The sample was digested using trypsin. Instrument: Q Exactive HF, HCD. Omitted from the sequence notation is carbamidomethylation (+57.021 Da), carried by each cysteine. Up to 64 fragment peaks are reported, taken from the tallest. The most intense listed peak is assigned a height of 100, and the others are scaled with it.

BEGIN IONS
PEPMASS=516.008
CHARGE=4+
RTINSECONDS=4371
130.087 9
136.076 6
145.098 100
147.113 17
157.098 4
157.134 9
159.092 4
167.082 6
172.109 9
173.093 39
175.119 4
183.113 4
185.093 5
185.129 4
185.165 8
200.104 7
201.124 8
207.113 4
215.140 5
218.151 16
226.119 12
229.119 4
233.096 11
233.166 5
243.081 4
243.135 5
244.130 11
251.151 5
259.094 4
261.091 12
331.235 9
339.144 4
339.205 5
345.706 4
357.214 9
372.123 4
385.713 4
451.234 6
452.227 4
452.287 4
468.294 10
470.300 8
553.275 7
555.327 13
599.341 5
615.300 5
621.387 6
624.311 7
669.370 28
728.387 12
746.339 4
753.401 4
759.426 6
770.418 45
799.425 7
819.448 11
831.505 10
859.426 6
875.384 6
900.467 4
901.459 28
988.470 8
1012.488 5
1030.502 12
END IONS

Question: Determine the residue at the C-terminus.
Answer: The residue is lysine (K).

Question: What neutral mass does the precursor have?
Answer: The value is 2060.003 Da, the product of (m/z − 1.00728) and 4.

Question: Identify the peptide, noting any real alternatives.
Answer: TALDKIEEMEMTNSHLAK (secure, 99%)

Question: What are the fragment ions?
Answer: 130.09: y1-NH3, 145.10: a2, 147.11: y1, 157.13: internal AL-CO, 173.09: b2, 185.13: internal AL, 201.12: y2-NH3, 215.14: internal IE-CO, 218.15: y2, 229.12: internal LD, 233.10: internal MT, 243.08: internal EM-H2O, 243.14: internal IE, 244.13: internal DK, 251.15: internal HL, 259.09: internal EE, 261.09: internal EM, 331.24: y3, 339.14: internal NSH, 357.21: internal LDK, 385.71: y7++, 451.23: y8++, 452.23: internal NSHL, 468.29: y4, 470.30: internal LDKI, 555.33: y5, 669.37: y6, 770.42: y7, 900.47: b8, 901.46: y8, 1012.49: y9-H2O, 1030.50: y9

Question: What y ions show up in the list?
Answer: y1, y2, y3, y4, y5, y6, y7, y8 and y9.

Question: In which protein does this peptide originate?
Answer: Leucine-rich repeat flightless-interacting protein 2 (LRRFIP2, Q9Y608), residues 688 to 705.

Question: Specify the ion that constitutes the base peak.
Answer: The annotation at m/z 145.098 is a2, which stands for the first 2 residues (TA), charge 1+, minus CO.

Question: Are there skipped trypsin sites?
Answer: Missed sites: 1, after K5.